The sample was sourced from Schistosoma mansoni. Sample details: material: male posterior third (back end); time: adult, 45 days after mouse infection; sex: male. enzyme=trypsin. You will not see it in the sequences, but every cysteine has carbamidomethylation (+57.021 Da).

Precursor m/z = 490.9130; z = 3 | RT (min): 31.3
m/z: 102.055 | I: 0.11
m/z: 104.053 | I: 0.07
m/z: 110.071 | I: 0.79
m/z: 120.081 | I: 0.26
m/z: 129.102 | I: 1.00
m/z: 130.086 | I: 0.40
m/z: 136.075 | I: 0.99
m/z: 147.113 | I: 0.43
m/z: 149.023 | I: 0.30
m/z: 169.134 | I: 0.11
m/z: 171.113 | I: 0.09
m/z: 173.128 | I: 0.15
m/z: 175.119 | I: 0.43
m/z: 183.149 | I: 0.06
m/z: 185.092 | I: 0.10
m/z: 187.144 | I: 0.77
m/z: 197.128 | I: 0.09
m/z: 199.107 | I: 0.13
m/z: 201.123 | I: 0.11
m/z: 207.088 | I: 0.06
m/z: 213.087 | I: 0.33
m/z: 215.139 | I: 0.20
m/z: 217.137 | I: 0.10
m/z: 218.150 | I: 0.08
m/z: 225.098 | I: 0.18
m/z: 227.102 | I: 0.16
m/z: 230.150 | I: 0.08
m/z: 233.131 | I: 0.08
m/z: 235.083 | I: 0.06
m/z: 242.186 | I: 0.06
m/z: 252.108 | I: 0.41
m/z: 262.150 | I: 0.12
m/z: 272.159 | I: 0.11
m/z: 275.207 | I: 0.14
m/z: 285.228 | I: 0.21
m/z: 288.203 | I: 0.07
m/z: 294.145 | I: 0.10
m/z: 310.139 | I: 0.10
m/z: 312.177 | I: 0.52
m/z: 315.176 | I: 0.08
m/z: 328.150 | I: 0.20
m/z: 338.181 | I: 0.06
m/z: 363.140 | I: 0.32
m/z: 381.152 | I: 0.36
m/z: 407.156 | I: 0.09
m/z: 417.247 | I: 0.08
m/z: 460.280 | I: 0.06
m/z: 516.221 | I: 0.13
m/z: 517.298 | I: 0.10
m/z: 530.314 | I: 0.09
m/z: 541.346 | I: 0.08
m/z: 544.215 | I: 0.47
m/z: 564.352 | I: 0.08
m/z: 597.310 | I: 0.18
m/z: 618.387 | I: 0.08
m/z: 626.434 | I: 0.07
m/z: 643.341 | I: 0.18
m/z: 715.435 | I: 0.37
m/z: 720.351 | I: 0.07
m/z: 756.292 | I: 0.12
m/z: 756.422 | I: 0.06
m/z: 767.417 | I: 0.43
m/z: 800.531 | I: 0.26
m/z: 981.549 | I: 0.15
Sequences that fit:
1) HNEYPDPETLKK - high
Theoretical neutral mass: 1469.7151 Da
Mass error: +1.4 ppm
Cleavages seen: 7 of 11
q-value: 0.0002
Taxon: Schistosoma mansoni
Assigned peaks:
m/z: 102.055 | I: 0.11 imm E
m/z: 104.053 | I: 0.07 ?
m/z: 110.071 | I: 0.79 imm H
m/z: 120.081 | I: 0.26 ?
m/z: 129.102 | I: 1.00 y1-H2O
m/z: 130.086 | I: 0.40 y1-NH3
m/z: 136.075 | I: 0.99 imm Y
m/z: 147.113 | I: 0.43 y1
m/z: 149.023 | I: 0.30 ?
m/z: 169.134 | I: 0.11 ?
m/z: 171.113 | I: 0.09 ?
m/z: 173.128 | I: 0.15 ?
m/z: 175.119 | I: 0.43 ?
m/z: 183.149 | I: 0.06 ?
m/z: 185.092 | I: 0.10 ?
m/z: 187.144 | I: 0.77 ?
m/z: 197.128 | I: 0.09 ?
m/z: 199.107 | I: 0.13 ?
m/z: 201.123 | I: 0.11 ?
m/z: 207.088 | I: 0.06 ?
m/z: 213.087 | I: 0.33 ?
m/z: 215.139 | I: 0.20 ?
m/z: 217.137 | I: 0.10 ?
m/z: 218.150 | I: 0.08 ?
m/z: 225.098 | I: 0.18 ?
m/z: 227.102 | I: 0.16 ?
m/z: 230.150 | I: 0.08 ?
m/z: 233.131 | I: 0.08 ?
m/z: 235.083 | I: 0.06 b2-NH3
m/z: 242.186 | I: 0.06 ?
m/z: 252.108 | I: 0.41 b2
m/z: 262.150 | I: 0.12 ?
m/z: 272.159 | I: 0.11 ?
m/z: 275.207 | I: 0.14 y2
m/z: 285.228 | I: 0.21 ?
m/z: 288.203 | I: 0.07 ?
m/z: 294.145 | I: 0.10 ?
m/z: 310.139 | I: 0.10 internal PDP
m/z: 312.177 | I: 0.52 ?
m/z: 315.176 | I: 0.08 ?
m/z: 328.150 | I: 0.20 internal PET
m/z: 338.181 | I: 0.06 ?
m/z: 363.140 | I: 0.32 b3-H2O
m/z: 381.152 | I: 0.36 b3
m/z: 407.156 | I: 0.09 internal NEY
m/z: 417.247 | I: 0.08 ?
m/z: 460.280 | I: 0.06 ?
m/z: 516.221 | I: 0.13 a4
m/z: 517.298 | I: 0.10 ?
m/z: 530.314 | I: 0.09 ?
m/z: 541.346 | I: 0.08 ?
m/z: 544.215 | I: 0.47 b4
m/z: 564.352 | I: 0.08 ?
m/z: 597.310 | I: 0.18 ?
m/z: 618.387 | I: 0.08 y5
m/z: 626.434 | I: 0.07 ?
m/z: 643.341 | I: 0.18 ?
m/z: 715.435 | I: 0.37 y6
m/z: 720.351 | I: 0.07 ?
m/z: 756.292 | I: 0.12 b6
m/z: 756.422 | I: 0.06 ?
m/z: 767.417 | I: 0.43 ?
m/z: 800.531 | I: 0.26 ?
m/z: 981.549 | I: 0.15 ?